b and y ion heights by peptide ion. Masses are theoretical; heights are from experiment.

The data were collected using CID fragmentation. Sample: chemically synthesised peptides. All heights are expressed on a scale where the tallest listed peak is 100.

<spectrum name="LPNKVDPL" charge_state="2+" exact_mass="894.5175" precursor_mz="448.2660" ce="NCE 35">
<m_z>211.144 229.155 344.182 382.719 391.724 453.282 552.350 571.345 667.377 685.388 782.441</m_z>
<i>4 28 4 11 100 1 3 2 29 15 12</i>
<annotation>"b2" "y2" "y3" "b7 2+" "y7 2+" "b4" "b5" "y5" "b6" "y6" "y7"</annotation>
</spectrum>

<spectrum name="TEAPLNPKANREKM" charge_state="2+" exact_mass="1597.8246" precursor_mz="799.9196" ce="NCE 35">
<m_z>231.098 278.153 426.235 487.266 512.271 518.775 544.287 563.297 596.825 600.830 626.314 649.356 661.347 677.340 684.874 725.394 748.377 749.396 876.472 922.499 973.525 1036.542 1087.568 1192.643 1200.652 1297.704 1321.686</m_z>
<i>2 1 1 3 2 7 9 5 3 3 4 83 3 8 100 61 14 5 4 2 58 3 19 2 3 8 3</i>
<annotation>"b2" "y2" "b8 2+" "y8 2+" "b5" "b10 2+" "y9 2+" "y4" "b11 2+" "y10 2+" "b6" "y11 2+" "b12 2+" "y5" "y12 2+" "b13 2+" "y6" "y13 2+" "y7" "b9" "y8" "b10" "y9" "b11" "y10" "y11" "b12"</annotation>
</spectrum>

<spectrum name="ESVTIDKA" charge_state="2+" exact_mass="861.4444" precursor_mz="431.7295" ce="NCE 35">
<m_z>217.082 218.150 274.158 316.150 323.692 333.177 387.206 417.198 446.261 530.282 547.309 645.309 646.377 773.404</m_z>
<i>2 10 2 2 6 100 2 4 40 2 39 2 6 2</i>
<annotation>"b2" "y2" "y5 2+" "b3" "y6 2+" "y3" "b7 2+" "b4" "y4" "b5" "y5" "b6" "y6" "b7"</annotation>
</spectrum>